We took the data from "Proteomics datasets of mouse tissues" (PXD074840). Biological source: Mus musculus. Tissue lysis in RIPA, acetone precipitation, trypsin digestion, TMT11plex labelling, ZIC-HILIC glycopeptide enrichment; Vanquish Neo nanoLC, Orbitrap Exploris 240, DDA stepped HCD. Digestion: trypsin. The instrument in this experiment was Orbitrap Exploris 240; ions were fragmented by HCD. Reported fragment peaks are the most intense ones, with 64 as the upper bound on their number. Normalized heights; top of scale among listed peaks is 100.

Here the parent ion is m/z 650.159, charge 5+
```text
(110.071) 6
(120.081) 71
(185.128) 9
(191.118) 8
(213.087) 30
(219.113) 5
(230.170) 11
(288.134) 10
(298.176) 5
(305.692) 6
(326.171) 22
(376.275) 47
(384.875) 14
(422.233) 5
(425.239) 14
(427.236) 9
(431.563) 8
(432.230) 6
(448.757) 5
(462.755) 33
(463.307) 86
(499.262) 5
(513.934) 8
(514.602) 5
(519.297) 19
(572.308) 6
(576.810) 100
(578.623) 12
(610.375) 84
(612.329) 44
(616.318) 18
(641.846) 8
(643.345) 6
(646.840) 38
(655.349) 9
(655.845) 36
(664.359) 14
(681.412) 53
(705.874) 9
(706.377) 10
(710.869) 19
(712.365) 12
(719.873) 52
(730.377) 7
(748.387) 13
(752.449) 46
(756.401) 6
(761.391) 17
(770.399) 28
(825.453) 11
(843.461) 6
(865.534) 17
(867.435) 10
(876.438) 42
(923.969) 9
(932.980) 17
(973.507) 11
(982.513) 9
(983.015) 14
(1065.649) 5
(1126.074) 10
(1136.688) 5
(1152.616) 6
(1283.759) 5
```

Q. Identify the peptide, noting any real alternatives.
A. (+229.16)-RGIHC(+57.02)AIDASQTPDIVFASILAAFSK(+229.16), very high

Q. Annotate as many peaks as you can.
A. 376.275 y1, 463.307 y2, 610.375 y3, 305.692 y3(2+), 681.412 y4, 752.449 y5, 865.534 y6, 1065.649 y8, 1136.688 y9, 1283.759 y10, 427.236 b5(2+), 462.755 b6(2+), 519.297 b7(2+), 1152.616 b8, 576.810 b8(2+), 384.875 b8(3+), 612.329 b9(2+), 655.845 b10(2+), 719.873 b11(2+), 770.399 b12(2+), 513.934 b12(3+), 876.438 b14(2+), 932.980 b15(2+), 982.513 b16(2+), 655.349 b16(3+), 646.840 b10-H2O(2+), 710.869 b11-H2O(2+), 761.391 b12-H2O(2+), 867.435 b14-H2O(2+), 923.969 b15-H2O(2+), 973.507 b16-H2O(2+), 1126.074 b19-H2O(2+), 185.128 AI internal, 191.118 FA-CO internal, 213.087 PD internal, 219.113 FA internal, 326.171 PDI internal, 425.239 PDIV internal, 572.308 PDIVF internal, 643.345 PDIVFA internal, 110.071 imm H, 120.081 imm F, 230.170 cleaved tag, 983.015 b16(2+) iso1

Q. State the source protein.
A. Adenylate kinase 2, mitochondrial (Ak2, Q9WTP6), residues 204 to 229.